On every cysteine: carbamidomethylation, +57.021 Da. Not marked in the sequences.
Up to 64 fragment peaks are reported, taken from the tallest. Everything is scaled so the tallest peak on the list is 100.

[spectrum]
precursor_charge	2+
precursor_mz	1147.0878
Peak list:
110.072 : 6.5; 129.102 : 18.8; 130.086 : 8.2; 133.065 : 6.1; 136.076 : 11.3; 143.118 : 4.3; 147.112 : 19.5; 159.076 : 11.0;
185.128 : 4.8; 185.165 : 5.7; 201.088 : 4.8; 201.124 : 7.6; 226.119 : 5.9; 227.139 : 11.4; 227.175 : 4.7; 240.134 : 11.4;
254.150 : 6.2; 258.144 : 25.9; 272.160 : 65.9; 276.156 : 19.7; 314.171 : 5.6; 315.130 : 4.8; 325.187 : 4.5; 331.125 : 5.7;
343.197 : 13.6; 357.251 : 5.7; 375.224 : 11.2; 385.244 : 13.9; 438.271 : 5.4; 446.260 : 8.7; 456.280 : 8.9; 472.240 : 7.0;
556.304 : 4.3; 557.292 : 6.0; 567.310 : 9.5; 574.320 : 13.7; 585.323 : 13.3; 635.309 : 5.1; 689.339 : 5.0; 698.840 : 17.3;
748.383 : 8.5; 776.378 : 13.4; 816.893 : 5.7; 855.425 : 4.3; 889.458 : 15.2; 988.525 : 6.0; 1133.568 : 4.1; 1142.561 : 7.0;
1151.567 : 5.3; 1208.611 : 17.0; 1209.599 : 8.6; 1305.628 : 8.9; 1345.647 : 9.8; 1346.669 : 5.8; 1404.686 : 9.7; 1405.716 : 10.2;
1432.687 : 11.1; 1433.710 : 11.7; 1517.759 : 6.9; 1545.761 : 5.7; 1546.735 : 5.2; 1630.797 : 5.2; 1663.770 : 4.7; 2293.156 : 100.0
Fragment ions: none
Best hit: no peptide assigned
Neutral mass: 2292.161 Da

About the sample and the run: Biological source: Saccharomycopsis capsularis. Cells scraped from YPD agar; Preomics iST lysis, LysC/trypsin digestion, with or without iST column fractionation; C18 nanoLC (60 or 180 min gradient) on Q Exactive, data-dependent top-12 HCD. Experimental condition: strain: CBS5638; material: cells; time: 3 days (vegetative growth); medium: YPD agar. The peptides result from digestion with trypsin. Which instrument? Q Exactive. Note that fragments of known charge are reported as if singly charged.